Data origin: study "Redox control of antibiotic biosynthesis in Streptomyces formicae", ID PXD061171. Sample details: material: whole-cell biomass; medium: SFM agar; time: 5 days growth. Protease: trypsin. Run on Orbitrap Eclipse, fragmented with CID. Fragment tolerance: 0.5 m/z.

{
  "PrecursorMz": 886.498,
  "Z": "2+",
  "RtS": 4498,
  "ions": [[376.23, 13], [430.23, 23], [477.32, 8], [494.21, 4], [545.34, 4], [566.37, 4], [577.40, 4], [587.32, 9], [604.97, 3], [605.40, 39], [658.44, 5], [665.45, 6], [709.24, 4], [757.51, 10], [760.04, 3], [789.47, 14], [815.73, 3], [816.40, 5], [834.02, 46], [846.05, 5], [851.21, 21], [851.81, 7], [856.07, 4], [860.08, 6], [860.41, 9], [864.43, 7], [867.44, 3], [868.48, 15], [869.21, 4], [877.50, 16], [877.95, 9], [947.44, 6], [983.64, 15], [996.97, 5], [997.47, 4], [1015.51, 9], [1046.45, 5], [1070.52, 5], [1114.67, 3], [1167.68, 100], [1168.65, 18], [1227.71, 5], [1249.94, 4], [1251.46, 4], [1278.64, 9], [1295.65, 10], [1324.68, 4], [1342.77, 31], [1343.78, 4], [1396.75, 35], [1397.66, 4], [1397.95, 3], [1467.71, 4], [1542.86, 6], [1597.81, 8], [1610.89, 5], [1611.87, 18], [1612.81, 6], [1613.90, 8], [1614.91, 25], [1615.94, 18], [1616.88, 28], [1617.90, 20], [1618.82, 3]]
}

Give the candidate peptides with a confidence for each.
(+304.21)-ATQPSPEVLDALAR
Certainty: 99%

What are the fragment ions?
376.23 (b1), 430.23 (y4), 477.32 (b2), 545.34 (y5), 577.40 (a3), 587.32 (b3-H2O), 605.40 (b3), 658.44 (y6), 757.51 (y7), 789.47 (b5), 868.48 (b6-H2O or y8-H2O), 877.50 (parent-H2O^2), 983.64 (y9), 997.47 (b7-H2O), 1015.51 (b7), 1070.52 (y10), 1114.67 (b8), 1167.68 (y11), 1168.65 (y11 13C), 1227.71 (b9), 1278.64 (y12-NH3), 1295.65 (y12), 1324.68 (b10-H2O), 1342.77 (b10), 1343.78 (b10 13C), 1396.75 (y13), 1397.66 (y13 13C), 1597.81 (b13)

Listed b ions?
b1, b2, b3, b5, b7, b8, b9, b10 and b13.